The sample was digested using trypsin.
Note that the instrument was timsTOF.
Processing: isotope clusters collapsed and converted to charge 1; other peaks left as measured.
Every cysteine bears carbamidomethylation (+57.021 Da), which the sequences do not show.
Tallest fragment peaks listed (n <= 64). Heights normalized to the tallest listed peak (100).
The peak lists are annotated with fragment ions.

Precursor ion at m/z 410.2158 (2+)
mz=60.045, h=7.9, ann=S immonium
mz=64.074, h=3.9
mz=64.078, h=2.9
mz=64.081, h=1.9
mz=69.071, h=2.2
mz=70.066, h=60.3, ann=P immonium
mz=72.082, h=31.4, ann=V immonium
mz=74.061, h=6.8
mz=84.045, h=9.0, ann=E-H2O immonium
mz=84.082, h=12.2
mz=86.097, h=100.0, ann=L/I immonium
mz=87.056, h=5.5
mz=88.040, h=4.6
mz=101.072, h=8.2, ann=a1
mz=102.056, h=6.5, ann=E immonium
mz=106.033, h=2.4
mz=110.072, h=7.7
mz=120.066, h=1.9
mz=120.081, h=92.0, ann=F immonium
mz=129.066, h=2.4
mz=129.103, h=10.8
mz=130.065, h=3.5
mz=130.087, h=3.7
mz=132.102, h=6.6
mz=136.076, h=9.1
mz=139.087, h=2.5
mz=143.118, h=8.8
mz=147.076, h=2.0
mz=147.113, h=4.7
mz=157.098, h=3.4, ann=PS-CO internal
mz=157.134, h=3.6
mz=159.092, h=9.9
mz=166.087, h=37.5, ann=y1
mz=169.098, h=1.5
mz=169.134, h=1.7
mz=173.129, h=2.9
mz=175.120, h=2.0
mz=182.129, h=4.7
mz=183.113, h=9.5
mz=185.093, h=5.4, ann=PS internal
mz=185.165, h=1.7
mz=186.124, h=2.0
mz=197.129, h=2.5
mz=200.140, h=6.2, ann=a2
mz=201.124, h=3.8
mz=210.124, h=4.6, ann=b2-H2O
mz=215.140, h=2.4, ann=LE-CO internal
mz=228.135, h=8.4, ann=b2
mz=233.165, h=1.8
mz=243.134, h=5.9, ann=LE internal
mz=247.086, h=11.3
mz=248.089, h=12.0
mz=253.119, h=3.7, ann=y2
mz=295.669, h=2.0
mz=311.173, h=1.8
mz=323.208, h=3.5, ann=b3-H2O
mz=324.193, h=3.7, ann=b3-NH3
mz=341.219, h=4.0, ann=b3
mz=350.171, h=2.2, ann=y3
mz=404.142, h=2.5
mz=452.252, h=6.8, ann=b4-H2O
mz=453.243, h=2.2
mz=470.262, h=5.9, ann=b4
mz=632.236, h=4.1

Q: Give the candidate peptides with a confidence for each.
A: QVLEPSF 90%

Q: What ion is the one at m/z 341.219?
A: m/z 341.219 is assigned as b3, that is, the first 3 residues (QVL), charge 1+.